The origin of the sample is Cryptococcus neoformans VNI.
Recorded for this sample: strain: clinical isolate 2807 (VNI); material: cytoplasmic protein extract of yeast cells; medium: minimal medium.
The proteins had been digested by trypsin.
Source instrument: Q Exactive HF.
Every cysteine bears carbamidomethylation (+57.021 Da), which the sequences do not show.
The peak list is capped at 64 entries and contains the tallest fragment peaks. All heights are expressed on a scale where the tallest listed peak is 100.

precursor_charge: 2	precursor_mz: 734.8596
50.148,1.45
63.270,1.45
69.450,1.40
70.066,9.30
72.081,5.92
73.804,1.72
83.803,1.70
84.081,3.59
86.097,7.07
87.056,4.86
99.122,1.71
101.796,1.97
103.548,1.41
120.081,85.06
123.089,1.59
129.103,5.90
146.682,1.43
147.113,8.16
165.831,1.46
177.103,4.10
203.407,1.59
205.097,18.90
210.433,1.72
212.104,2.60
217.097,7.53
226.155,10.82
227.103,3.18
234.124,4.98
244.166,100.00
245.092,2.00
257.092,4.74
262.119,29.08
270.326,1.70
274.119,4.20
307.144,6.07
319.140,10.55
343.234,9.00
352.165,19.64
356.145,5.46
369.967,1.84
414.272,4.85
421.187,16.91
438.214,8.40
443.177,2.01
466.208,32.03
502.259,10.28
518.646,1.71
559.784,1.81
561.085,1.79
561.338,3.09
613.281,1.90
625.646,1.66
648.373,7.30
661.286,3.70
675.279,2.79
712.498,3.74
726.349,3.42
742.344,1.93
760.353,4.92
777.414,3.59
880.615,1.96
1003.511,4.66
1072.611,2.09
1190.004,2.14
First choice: FGFNPEESFAVPK [high, 99%]
Modified residues: none
Formula: C70H97N15O20
Calculated monoisotopic mass: 1467.7034 Da
Precursor error: +0.8 ppm
Matched intensity: 81%
Backbone bonds with an ion: 10 of 12
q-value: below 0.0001
Assignments: 70.066 imm(P) | 72.081 imm(V) | 84.081 imm(K-NH3) | 87.056 imm(N) | 120.081 imm(F) | 129.103 y1-H2O | 147.113 y1 | 177.103 a2 | 205.097 b2 | 212.104 int. NP | 226.155 y2-H2O | 227.103 int. PE | 234.124 int. FN-CO | 244.166 y2 | 262.119 int. FN | 319.140 int. GFN | 343.234 y3 | 352.165 b3 | 356.145 int. PEE | 414.272 y4 | 438.214 a4 | 443.177 int. PEES | 466.208 b4 | 502.259 y9++ | 561.338 y5 | 648.373 y6 | 661.286 int. PEESFA | 675.279 b6-NH3 | 726.349 p-NH3++ | 777.414 y7 | 1003.511 y9